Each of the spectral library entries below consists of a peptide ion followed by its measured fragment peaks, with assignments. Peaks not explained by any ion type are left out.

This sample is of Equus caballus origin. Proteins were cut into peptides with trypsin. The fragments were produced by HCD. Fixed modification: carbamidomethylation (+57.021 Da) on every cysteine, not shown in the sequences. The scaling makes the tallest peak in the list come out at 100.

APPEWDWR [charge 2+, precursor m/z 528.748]
141.102/54 a2
158.093/6 y1-NH3
159.092/17 imm W
169.097/40 b2
175.119/26 y1
199.108/13 internal-PE-CO
227.102/14 internal-PE
344.172/5 y2-NH3
361.198/100 y2
444.704/7 y6²⁺
493.225/8 y7²⁺
625.263/11 internal-PPEWD
662.305/19 y4
791.348/14 y5
888.400/92 y6
Probability: 0.99

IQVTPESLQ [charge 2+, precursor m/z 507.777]
147.076/100 y1
225.123/12 b2-NH3
242.150/50 b2
260.161/13 y2
296.124/22 internal-PES-H2O
314.134/28 internal-PES
329.182/11 y3-H2O
341.219/16 b3
424.257/8 b4-H2O
427.217/12 internal-VTPE
442.269/12 b4
573.287/9 y5
Probability: 0.99

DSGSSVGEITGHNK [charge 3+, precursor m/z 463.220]
147.113/55 y1
175.072/94 a2
185.056/38 b2-H2O
187.071/18 internal-GE
197.129/14 internal-IT-H2O
203.066/24 b2
215.139/24 internal-IT
242.077/17 b3-H2O
244.130/18 y2-NH3
252.109/16 internal-HN
261.156/41 y2
296.135/16 internal-TGH
398.215/21 y3
410.178/16 internal-TGHN
455.235/36 y4
556.285/74 y5
669.368/37 y6
855.432/100 y8
Probability: 0.99

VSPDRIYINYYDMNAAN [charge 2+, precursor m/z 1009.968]
159.113/16 a2
186.088/35 y2-H2O
187.071/15 y2-NH3
187.107/16 b2
204.098/17 y2
246.090/24 internal-MN
250.118/19 internal-NY-CO
257.124/17 y3-H2O
278.113/8 internal-NY
279.098/13 internal-YD
317.128/26 internal-MNA
361.116/25 internal-DMN
391.198/14 internal-YIN
432.155/29 internal-DMNA
442.161/20 internal-YYD
555.292/24 b5
556.203/17 internal-NYYD
640.378/8 a6
668.372/19 b6
758.418/12 internal-PDRIYI
803.446/15 a7
831.440/38 b7
916.526/35 a8
944.524/51 b8
1058.564/64 b9
1193.624/45 a10
1221.619/41 b10
1356.692/33 a11
1384.702/31 b11
1499.716/100 b12
1630.750/17 b13
1744.815/12 b14
Probability: 0.99